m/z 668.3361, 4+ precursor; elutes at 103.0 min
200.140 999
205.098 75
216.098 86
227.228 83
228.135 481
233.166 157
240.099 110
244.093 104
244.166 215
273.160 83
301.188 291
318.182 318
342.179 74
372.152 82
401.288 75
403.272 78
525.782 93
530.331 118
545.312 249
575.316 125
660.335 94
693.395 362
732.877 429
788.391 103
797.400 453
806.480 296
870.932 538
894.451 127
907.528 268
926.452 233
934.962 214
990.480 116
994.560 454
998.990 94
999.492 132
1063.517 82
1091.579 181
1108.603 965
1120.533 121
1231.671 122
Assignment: LGFLNEQQFEEWVRPHDMLGPK
Confidence in the match: secure, 99%
Error: +3.5 ppm | Matched intensity: 48% | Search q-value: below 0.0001 | Source protein: Fumarate hydratase, mitochondrial (fh, Q7SX99) | Measured neutral mass: 2669.315 Da | Residues whose order the peaks leave open: L1-F3, F9-E10, E11-W12, M18-L19, P21-K22
Peak assignments:
200.140 999 none
205.098 75 internal GF
216.098 86 internal NE-CO
227.228 83 none
228.135 481 none
233.166 157 none
240.099 110 none
244.093 104 internal NE
244.166 215 y2
273.160 83 y5²⁺
301.188 291 y3
318.182 318 b3
342.179 74 none
372.152 82 internal NEQ
401.288 75 none
403.272 78 none
525.782 93 y9²⁺
530.331 118 none
545.312 249 b5
575.316 125 y10²⁺
660.335 94 y6
693.395 362 none
732.877 429 y12²⁺
788.391 103 y13-H2O²⁺
797.400 453 y7
806.480 296 none
870.932 538 y14²⁺
894.451 127 y8
907.528 268 none
926.452 233 y15-NH3²⁺
934.962 214 y15²⁺
990.480 116 y16-NH3²⁺
994.560 454 none
998.990 94 y16²⁺
999.492 132 y16²⁺ iso1
1063.517 82 b17²⁺
1091.579 181 none
1108.603 965 none
1120.533 121 y18²⁺
1231.671 122 none
Looks chimeric with: NLNSTLYELLR (2+), giving 228.135 is b2, 342.179 is b3, 401.288 is y3, 530.331 is y4, 693.395 is y5, 806.480 is y6, 907.528 is y7, 994.560 is y8, 1108.603 is y9

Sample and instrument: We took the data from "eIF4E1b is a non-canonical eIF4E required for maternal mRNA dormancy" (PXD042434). Species: Danio rerio. The proteins were cleaved with trypsin. Fragmentation | HCD.